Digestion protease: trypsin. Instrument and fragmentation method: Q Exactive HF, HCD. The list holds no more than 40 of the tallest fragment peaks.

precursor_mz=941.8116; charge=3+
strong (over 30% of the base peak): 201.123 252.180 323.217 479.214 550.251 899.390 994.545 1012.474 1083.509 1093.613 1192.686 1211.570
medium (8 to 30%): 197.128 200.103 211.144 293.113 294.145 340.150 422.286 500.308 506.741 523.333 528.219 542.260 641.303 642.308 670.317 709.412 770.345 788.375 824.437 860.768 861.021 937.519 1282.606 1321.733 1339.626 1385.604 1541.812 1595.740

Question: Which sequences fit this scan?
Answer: DGHFALEELAQAGYEVVGLDWTVAPK(+8.01) (prob. 0.99)

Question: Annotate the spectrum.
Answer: internal AQ at 200.10, internal TV at 201.12, y2 at 252.18, internal YE at 293.11, y3 at 323.22, y4 at 422.29, b9++ at 506.74, y5 at 523.33, b5 at 528.22, b10++ at 542.26, b6 at 641.30, b13++ at 670.32, y6 at 709.41, b7 at 770.35, y7 at 824.44, b8 at 899.39, y8 at 937.52, y9 at 994.55, b9 at 1012.47, b10 at 1083.51, y10 at 1093.61, y11 at 1192.69, b11 at 1211.57, b12 at 1282.61, y12 at 1321.73, b13 at 1339.63, y14 at 1541.81

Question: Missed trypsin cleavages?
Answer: None were missed.

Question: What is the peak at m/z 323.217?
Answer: The peak at m/z 323.217 is assigned to y3, which represents the last 3 residues (APK), charge 1+.

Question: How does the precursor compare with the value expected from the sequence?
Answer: Using the theoretical m/z of 941.8075, one obtains an error of +4.4 ppm.

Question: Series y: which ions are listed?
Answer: y2, y3, y4, y5, y6, y7, y8, y9, y10, y11, y12 and y14.